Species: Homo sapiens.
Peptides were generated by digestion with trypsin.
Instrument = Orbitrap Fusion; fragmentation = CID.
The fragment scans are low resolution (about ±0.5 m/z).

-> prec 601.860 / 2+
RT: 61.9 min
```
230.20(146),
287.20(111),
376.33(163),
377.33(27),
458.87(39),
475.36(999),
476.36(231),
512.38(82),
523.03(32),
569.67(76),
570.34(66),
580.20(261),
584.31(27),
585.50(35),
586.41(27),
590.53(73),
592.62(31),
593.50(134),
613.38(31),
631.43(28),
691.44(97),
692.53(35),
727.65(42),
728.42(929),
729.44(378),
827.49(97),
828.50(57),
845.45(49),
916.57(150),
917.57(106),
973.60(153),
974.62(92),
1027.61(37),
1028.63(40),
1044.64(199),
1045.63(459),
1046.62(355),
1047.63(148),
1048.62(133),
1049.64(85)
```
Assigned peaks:
ion	m/z
y1 +K(tmt)	376.33
y2 +V	475.36
y3 +D	590.53
y4 +T	691.44
y6 +PQ	916.57
y6 2+	458.87
b1 +(tmt)-G	287.20
b3 +PQ	512.38
b4 +T	613.38
b5 +D	728.42
b6 +V	827.49
y1 iso1	377.33
y2 iso1	476.36
y4 iso1	692.53
b5 iso1	729.44
b6 iso1	828.50
y6 iso1	917.57
Match: (tmt)-GPQTDVK(tmt)
Probability: 0.98
Formula: C47[13C]8H93N11[15N]2O16
Calculated mass: 1201.7072 Da
Share of listed intensity explained: 58%
Backbone bonds with an ion: 5 of 6
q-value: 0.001
Protein match: Protein AHNAK2 (AHNAK2, Q8IVF2)
Observed mass: 1201.705 Da